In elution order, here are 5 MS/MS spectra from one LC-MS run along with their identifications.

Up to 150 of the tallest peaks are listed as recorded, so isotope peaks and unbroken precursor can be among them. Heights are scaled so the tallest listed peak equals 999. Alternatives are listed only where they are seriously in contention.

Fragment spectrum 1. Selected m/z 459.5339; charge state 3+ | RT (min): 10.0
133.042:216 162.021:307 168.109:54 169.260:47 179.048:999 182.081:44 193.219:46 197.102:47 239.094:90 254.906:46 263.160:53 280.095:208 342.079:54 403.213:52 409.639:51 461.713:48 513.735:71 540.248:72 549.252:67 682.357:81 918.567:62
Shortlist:
- KLSSHEPC[Carbamidomethyl]SATC[Carbamidomethyl] (fairly confident)
Elemental formula: C54H89N17O21S2 | Source protein: ADAMTS-like protein 2 (Adamtsl2, Q7TSK7) | Neutral mass: 1375.580 Da | Cleavage: one end was not made by the enzyme
Fragment matches:
* 133.042 = Imm-C(cam)
* 179.048 = y1
* 280.095 = y2
* 513.735 = b9(2+)
* 540.248 = b10-H2O(2+)
* 549.252 = b10(2+)

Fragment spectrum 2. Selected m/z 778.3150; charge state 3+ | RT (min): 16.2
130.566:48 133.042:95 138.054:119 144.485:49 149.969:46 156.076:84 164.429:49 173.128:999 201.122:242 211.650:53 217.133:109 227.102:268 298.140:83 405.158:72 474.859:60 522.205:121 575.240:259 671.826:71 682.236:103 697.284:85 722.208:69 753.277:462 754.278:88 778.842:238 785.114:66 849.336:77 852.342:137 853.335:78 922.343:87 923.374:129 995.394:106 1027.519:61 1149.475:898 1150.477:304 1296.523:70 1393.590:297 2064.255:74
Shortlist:
- TVSGTSSC[Carbamidomethyl]C[Carbamidomethyl]PFPEAVAC[Carbamidomethyl]GDGHH (fairly confident)
Elemental formula: C94H141N29O35S3 | Neutral mass: 2331.923 Da | Cleavage: one end was not made by the enzyme
Fragment matches:
* 133.042 = Imm-C(cam)
* 156.076 = y1
* 173.128 = a2
* 201.122 = b2
* 227.102 = internal PE
* 298.140 = internal PEA
* 405.158 = internal C[Carbamidomethyl]PF
* 522.205 = y5
* 575.240 = y11(2+)
* 682.236 = y6
* 753.277 = y7
* 754.278 = y7 13C
* 852.342 = y8
* 922.343 = b9-H2O
* 923.374 = y9
* 1149.475 = y11
* 1150.477 = y11 13C
* 1296.523 = y12
* 1393.590 = y13

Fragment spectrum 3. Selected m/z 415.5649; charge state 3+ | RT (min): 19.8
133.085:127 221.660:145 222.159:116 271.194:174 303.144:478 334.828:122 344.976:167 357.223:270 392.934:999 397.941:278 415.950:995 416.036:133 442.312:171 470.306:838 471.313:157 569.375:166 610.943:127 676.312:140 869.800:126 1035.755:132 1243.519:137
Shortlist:
- TRVIVEMIHF (fairly confident)
Elemental formula: C57H93N15O14S | Neutral mass: 1243.673 Da | Cleavage: one end was not made by the enzyme
Fragment matches:
* 303.144 = y2
* 357.223 = b3
* 442.312 = a4
* 470.306 = b4
* 471.313 = b4 13C
* 569.375 = b5
* 676.312 = y5

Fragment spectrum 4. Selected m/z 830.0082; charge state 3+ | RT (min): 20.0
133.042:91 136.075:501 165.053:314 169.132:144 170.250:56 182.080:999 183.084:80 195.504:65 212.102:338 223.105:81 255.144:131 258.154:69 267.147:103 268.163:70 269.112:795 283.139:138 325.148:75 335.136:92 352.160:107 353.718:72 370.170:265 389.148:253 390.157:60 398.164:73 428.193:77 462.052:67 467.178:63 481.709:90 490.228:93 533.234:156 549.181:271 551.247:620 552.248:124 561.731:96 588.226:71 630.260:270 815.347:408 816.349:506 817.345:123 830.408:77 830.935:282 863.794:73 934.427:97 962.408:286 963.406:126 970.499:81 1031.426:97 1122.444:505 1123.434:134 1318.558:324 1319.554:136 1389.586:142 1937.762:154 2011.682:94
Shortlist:
- TRC[Carbamidomethyl]PDGQFC[Carbamidomethyl]PVAC[Carbamidomethyl]C[Carbamidomethyl]LDPGGASY (fairly confident)
Elemental formula: C102H154N30O35S4 | Neutral mass: 2487.003 Da | Cleavage: one end was not made by the enzyme
Fragment matches:
* 133.042 = Imm-C(cam)
* 136.075 = Imm-Y
* 182.080 = y1
* 183.084 = y1 13C
* 212.102 = internal PGG
* 258.154 = b2
* 268.163 = internal PVA
* 269.112 = y2
* 283.139 = internal PGGA
* 335.136 = b6-H2O(2+)
* 370.170 = internal PGGAS
* 389.148 = internal C[Carbamidomethyl]LD
* 398.164 = internal PDGQ
* 428.193 = internal C[Carbamidomethyl]PVA
* 481.709 = b8(2+)
* 533.234 = y6-H2O
* 549.181 = internal C[Carbamidomethyl]C[Carbamidomethyl]LD
* 551.247 = y6
* 552.248 = y6 13C
* 561.731 = b9(2+)
* 588.226 = internal PVAC[Carbamidomethyl]C[Carbamidomethyl]
* 630.260 = b5
* 815.347 = b7
* 962.408 = b8
* 963.406 = b8 13C
* 1122.444 = b9
* 1318.558 = b11
* 1319.554 = b11 13C
* 1389.586 = b12
* 1937.762 = b16

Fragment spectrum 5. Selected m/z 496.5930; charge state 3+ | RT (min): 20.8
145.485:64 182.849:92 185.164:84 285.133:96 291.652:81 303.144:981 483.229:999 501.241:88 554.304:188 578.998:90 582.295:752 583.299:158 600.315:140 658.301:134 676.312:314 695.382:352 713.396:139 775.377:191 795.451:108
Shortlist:
- ENTRVIVEMIHF (fairly confident)
Elemental formula: C66H106N18O19S | Neutral mass: 1486.757 Da | Cleavage: one end was not made by the enzyme
Fragment matches:
* 285.133 = y2-H2O
* 291.652 = b5-H2O(2+)
* 303.144 = y2
* 483.229 = b4-H2O
* 501.241 = b4
* 582.295 = b5-H2O
* 583.299 = b5-H2O 13C
* 600.315 = b5
* 658.301 = y5-H2O
* 676.312 = y5
* 695.382 = b6-H2O
* 713.396 = b6
* 775.377 = y6

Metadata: Proteins were cut into peptides with chymotrypsin. How were the spectra acquired? On Q Exactive, using HCD.